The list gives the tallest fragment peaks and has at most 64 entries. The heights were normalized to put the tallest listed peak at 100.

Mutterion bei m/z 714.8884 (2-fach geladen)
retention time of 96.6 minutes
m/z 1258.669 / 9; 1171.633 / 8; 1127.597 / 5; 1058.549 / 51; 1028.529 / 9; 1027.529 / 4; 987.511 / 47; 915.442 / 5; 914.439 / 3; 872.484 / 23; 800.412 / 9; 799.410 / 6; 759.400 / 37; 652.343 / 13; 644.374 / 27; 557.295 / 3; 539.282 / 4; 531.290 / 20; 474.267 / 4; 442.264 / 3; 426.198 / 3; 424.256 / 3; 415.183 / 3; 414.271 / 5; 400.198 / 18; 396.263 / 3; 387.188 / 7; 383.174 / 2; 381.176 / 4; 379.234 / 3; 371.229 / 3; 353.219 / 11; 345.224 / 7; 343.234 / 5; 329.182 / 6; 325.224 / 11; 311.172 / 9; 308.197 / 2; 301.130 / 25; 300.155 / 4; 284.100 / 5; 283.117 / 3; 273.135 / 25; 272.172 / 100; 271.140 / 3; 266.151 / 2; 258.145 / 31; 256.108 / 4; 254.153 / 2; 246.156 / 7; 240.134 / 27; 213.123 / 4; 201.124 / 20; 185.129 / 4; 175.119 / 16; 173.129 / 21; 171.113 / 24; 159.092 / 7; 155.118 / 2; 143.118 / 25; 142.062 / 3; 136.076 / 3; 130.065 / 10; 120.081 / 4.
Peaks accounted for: 175.12 = y1+ +R | 246.16 = y2+ +A | 345.22 = y3+ +V | 474.27 = y4+ +E | 531.29 = y5+ +G | 644.37 = y6+ +L | 759.40 = y7+ +D | 872.48 = y8+ +I | 987.51 = y9+ +D | 1058.55 = y10+ +A | 1171.63 = y11+ +L | 1258.67 = y12+ +S | 171.11 = b2+ +GL | 258.15 = b3+ +S | 371.23 = b4+ +L | 442.26 = b5+ +A | 557.30 = b6+ +D | 240.13 = b3-H2O+ | 353.22 = b4-H2O+ | 424.26 = b5-H2O+ | 539.28 = b6-H2O+ | 143.12 = a2+ | 343.23 = a4+ | 414.27 = a5+ | 173.13 = int(LS-CO) | 185.13 = int(LA) | 201.12 = int(LS) | 300.16 = int(LAD) | 387.19 = int(SLAD) | 415.18 = int(ADID)
ID: GLSLADIDLGEVAR
Match confidence: 0.99
Close rivals: none
Formula: C61H105N17O22; Theoretical neutral mass: 1427.7620 Da; Precursor error: +0.2 ppm; Explained intensity: 59%; Cleavages seen: 12 of 13; Protein match: Putative peptidyl-prolyl cis-trans isomerase (Pden_2133, A1B3Y1); Location: 299-312; Observed mass: 1427.762 Da; Order taken from the database: G1-L2
Looks chimeric with: NWVLDFPPADPR, charge 2, m/z 713.86; its peaks: 272.17 = y2+ | 301.13 = b2+ | 400.20 = b3+ | 652.34 = y6+ | 799.41 = y7+ | 914.44 = y8+

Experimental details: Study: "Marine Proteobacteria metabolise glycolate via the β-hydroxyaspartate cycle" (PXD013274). organism=Paracoccus denitrificans PD1222. Recorded for this sample: strain: PD1222; material: cells; time: mid-exponential phase; extract: SDS lysate, tryptic peptides (SP3). Digestion of the proteins employed trypsin. Acquisition was done on Q Exactive.